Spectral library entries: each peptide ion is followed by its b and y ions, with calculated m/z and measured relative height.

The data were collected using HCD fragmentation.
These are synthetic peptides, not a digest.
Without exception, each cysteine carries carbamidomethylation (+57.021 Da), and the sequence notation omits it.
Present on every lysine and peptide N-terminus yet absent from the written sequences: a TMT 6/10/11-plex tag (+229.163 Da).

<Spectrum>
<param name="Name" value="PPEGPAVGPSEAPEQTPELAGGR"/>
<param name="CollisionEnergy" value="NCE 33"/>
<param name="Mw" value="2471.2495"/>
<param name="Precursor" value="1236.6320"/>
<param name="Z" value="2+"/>
<masses>175.119 232.140 289.162 327.223 360.199 473.283 553.318 602.326 610.340 699.378 707.393 778.430 800.426 877.498 928.485 931.966 934.520 960.477 1057.527 1118.604 1154.580 1225.617 1247.647 1318.684 1354.660 1441.692 1538.745 1544.779 1595.766 1672.838 1694.834 1765.871 1773.886 1919.946</masses>
<heights>14 5 17 9 16 31 100 1 43 43 5 35 14 75 21 3 28 1 2 3 31 29 26 27 3 2 11 6 25 3 4 1 5 5</heights>
<annotation>"y1" "y2" "y3" "b1" "y4" "y5" "b3" "y6" "b4" "y7" "b5" "b6" "y8" "b7" "y9" "y19++" "b8" "y20++" "y10" "b10" "y11" "y12" "b11" "b12" "y13" "y14" "y15" "b14" "y16" "b15" "y17" "y18" "b16" "y20"</annotation>
</Spectrum>

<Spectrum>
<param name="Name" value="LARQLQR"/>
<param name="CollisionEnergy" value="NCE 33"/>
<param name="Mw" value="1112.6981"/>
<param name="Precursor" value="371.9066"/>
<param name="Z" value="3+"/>
<masses>175.119 285.700 303.178 343.254 349.729 386.233 406.271 414.291 416.262 470.301 544.320 570.393</masses>
<heights>100 41 28 40 27 14 18 26 28 55 31 9</heights>
<annotation>"y1" "b3++" "y2" "b1" "b4++" "y6++" "b5++" "b2" "y3" "b6++" "y4" "b3"</annotation>
</Spectrum>

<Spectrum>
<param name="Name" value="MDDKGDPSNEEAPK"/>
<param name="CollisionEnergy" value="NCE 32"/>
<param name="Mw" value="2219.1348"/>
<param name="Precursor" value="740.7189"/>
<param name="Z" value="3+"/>
<masses>361.211 376.276 473.328 474.765 476.238 503.276 544.366 550.793 560.789 591.265 652.831 673.408 709.853 774.374 802.451 815.446 838.896 872.960 874.414 916.494 930.473 1100.578 1120.571</masses>
<heights>1 4 15 1 4 1 5 1 100 5 1 4 3 5 1 5 7 3 5 2 2 28 4</heights>
<annotation>"b1" "y1" "y2" "b4++" "b2" "b5++" "y3" "y8++" "b6++" "b3" "b8++" "y4" "b9++" "b10++" "y5" "y11++" "b11++" "y12++" "b12++" "y6" "y13++" "y8" "b6"</annotation>
</Spectrum>

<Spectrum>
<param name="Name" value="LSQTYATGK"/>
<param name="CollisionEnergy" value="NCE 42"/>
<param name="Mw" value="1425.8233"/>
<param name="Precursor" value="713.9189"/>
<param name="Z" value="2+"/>
<masses>343.254 376.276 430.286 433.297 534.345 558.345 605.382 659.393 768.445 822.456 869.493 893.493 994.541 1084.584</masses>
<heights>100 67 72 89 73 66 74 70 45 42 29 34 13 22</heights>
<annotation>"b1" "y1" "b2" "y2" "y3" "b3" "y4" "b4" "y5" "b5" "y6" "b6" "b7" "y8"</annotation>
</Spectrum>

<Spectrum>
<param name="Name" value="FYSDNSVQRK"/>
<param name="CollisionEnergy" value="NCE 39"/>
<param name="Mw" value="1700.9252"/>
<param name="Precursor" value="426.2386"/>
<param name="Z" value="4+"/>
<masses>266.692 330.721 376.276 380.256 423.772 480.793 538.307 540.302 581.823 742.361</masses>
<heights>4 12 29 7 27 100 31 41 86 3</heights>
<annotation>"y2++" "y3++" "y1" "y4++" "y5++" "y6++" "y7++" "b2" "y8++" "b4"</annotation>
</Spectrum>

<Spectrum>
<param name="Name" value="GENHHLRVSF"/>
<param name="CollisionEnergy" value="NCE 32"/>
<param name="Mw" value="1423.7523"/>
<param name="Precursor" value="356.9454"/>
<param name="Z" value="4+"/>
<masses>166.086 253.118 287.192 334.172 358.532 379.719 391.554 402.701 416.234 420.565 448.248 459.243 508.288 530.277 537.294 621.372 667.336 758.431</masses>
<heights>42 9 44 6 89 4 9 21 57 5 3 8 11 100 17 18 67 15</heights>
<annotation>"y1" "y2" "b1" "b4++" "b7+++" "y6++" "b8+++" "b5++" "b2" "b9+++" "y7++" "b6++" "y4" "b3" "b7++" "y5" "b4" "y6"</annotation>
</Spectrum>

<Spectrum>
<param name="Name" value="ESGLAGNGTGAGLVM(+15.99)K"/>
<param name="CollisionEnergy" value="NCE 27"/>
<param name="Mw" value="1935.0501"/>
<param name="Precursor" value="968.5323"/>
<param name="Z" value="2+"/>
<masses>359.213 376.276 446.245 503.266 523.311 616.350 622.380 687.387 735.464 744.409 789.430 792.485 858.452 863.522 915.473 920.544 1016.521 1021.591 1073.542 1078.613 1144.580 1192.656 1201.601 1249.677 1314.685 1320.714 1413.754 1560.789 1577.852</masses>
<heights>86 80 40 27 61 95 38 100 11 28 10 32 52 10 38 36 34 12 14 29 26 10 15 36 21 21 24 6 8</heights>
<annotation>"b1" "y1" "b2" "b3" "y2" "b4" "y3" "b5" "y4" "b6" "y15++" "y5" "b7" "y6" "b8" "y7" "b9" "y8" "b10" "y9" "b11" "y10" "b12" "y11" "b13" "y12" "b14" "b15" "y15"</annotation>
</Spectrum>

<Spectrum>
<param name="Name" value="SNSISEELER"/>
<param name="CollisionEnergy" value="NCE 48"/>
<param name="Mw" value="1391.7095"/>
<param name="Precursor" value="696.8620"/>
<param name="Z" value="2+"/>
<masses>175.119 304.162 317.202 417.246 431.245 518.277 546.288 631.361 675.331 718.393 762.363 847.436 875.447 962.479 976.478</masses>
<heights>100 9 18 19 24 55 11 19 3 16 5 14 2 3 7</heights>
<annotation>"y1" "y2" "b1" "y3" "b2" "b3" "y4" "b4" "y5" "b5" "y6" "b6" "y7" "y8" "b7"</annotation>
</Spectrum>

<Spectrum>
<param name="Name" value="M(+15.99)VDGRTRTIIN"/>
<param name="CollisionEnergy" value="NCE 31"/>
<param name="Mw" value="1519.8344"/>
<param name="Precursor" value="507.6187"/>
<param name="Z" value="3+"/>
<masses>133.061 246.145 465.778 572.825 591.301 717.425</masses>
<heights>4 1 100 2 22 2</heights>
<annotation>"y1" "y2" "y8++" "y10++" "b3" "y6"</annotation>
</Spectrum>